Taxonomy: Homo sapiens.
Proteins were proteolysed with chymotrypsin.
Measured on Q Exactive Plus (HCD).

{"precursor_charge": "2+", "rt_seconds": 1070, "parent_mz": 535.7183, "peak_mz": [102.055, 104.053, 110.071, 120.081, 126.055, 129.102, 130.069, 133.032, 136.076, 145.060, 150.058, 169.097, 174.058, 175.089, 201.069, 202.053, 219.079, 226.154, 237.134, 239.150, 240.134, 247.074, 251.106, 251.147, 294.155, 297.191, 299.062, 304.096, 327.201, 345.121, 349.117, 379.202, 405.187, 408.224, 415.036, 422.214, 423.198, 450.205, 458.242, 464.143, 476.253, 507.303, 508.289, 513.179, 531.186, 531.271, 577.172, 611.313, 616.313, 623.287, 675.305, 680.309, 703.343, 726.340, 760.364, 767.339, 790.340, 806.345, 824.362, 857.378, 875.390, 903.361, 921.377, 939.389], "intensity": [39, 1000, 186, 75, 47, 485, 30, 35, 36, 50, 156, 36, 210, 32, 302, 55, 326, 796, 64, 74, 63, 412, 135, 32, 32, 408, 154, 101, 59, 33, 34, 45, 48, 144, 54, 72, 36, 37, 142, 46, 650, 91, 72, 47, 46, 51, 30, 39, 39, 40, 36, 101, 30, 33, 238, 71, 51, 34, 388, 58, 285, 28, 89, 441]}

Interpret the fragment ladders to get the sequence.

The precursor appears at m/z 535.7183 with charge 2+; its neutral mass is 1069.422 Da.

y series (read from the C-terminus; start 19.018, water plus a proton):
y1 150.058: +131.040 = M
y2 251.106: +101.048 = T
y3 379.202: +128.096 = K
y4 476.253: +97.051 = P
y5 623.287: +147.034 = M(+15.99)
y6 680.309: +57.022 = G
y7 767.339: +87.030 = S
y8 824.362: +57.023 = G
y9 939.389: +115.027 = D
Delta mass, final y ion to intact peptide (MH+): 131.04 = M

Here is the b series, read from the N-terminus and starting from a proton (1.007):
b2 247.074: +246.067 = a mass that would fit D + M
b3 304.096: +57.022 = G
b(n) 921.377: +617.281 = a gap that this step does not resolve
Last b ion to MH+ minus water: 131.04 = M

The matching sequence is MDGSGM(ox)PKTM, which has a calculated mass of 1069.424 Da.

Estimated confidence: 99%
Peaks accounted for: 150.058 (y1), 251.106 (y2), 379.202 (y3), 476.253 (y4), 623.287 (y5), 680.309 (y6), 767.339 (y7), 824.362 (y8), 939.389 (y9), 247.074 (b2), 304.096 (b3), 921.377 (b9), 458.242 (y4-H2O), 616.313 (y6-CH4SO), 703.343 (y7-CH4SO), 760.364 (y8-CH4SO), 806.345 (y8-H2O), 875.390 (y9-CH4SO), 531.186 (b6-CH4SO), 577.172 (b6-H2O), 857.378 (b9-CH4SO), 903.361 (b9-H2O), 219.079 (a2), 145.060 (int(GS)), 226.154 (int(PK)), 327.201 (int(PKT)), 349.117 (int(GSGM(ox))), 104.053 (immonium M)